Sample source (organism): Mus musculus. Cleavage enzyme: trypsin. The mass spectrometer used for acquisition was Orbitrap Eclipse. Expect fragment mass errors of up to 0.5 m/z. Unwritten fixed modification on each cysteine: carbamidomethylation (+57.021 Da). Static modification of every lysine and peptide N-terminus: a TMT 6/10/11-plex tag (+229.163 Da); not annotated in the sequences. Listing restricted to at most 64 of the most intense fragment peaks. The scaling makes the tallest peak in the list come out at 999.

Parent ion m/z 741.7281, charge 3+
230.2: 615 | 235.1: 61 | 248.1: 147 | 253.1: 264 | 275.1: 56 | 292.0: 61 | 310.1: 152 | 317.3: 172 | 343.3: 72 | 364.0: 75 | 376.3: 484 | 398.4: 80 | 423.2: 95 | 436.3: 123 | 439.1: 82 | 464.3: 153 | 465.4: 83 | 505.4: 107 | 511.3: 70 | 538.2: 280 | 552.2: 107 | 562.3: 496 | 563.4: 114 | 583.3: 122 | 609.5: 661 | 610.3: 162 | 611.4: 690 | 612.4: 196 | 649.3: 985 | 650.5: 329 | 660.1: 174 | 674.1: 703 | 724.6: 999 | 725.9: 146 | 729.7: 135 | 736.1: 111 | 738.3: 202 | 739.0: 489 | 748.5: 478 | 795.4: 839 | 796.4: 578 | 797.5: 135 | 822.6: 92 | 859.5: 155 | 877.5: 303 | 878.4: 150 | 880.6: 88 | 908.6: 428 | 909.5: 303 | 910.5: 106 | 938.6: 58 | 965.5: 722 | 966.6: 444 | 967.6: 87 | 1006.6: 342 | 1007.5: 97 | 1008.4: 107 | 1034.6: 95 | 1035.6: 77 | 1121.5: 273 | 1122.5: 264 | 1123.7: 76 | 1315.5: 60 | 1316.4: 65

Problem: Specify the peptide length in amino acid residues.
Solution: 16 residues long.

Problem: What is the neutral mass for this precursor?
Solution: Applying (m/z − 1.00728) × 3 yields 2222.162 Da.

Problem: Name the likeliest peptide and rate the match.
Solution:
1) SFFIALGHDEEVSGEK	very high

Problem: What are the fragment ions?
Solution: 724.6 b4, 649.3 y4, 795.4 b5, 965.5 b7, 674.1 b10^2+, 611.4 b3, 609.5 b9^2+, 562.3 y3, 376.3 y1, 748.5 y5, 966.6 b7 13C, 908.6 b6, 1006.6 y7, 650.5 y4 13C, 909.5 b6 13C, 877.5 y6, 1121.5 y8, 253.1 y2^2+, 738.3 b11^2+, 612.4 b3 13C, 317.3 b1, 464.3 b2, 878.4 y6 13C, 729.7 b11-H2O^2+, 436.3 a2, 583.3 a3, 563.4 y3 13C, 736.1 prec-H2O^3+, 505.4 y2, 552.2 b8^2+ or y8-H2O^2+, 1007.5 y7 13C, 822.6 b13-H2O^2+, 880.6 y14^2+ or a6, 398.4 b5^2+, 1315.5 y10

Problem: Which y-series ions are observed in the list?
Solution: y1, y2, y3, y4, y5, y6, y7, y8 and y10.

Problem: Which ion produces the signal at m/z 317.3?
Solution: The annotation at m/z 317.3 is b1, which stands for the first residue (S), charge 1+.

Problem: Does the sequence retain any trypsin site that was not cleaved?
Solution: No missed sites.

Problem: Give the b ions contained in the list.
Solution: b1, b2, b3, b4, b5, b6, b7, b9, b10 and b11.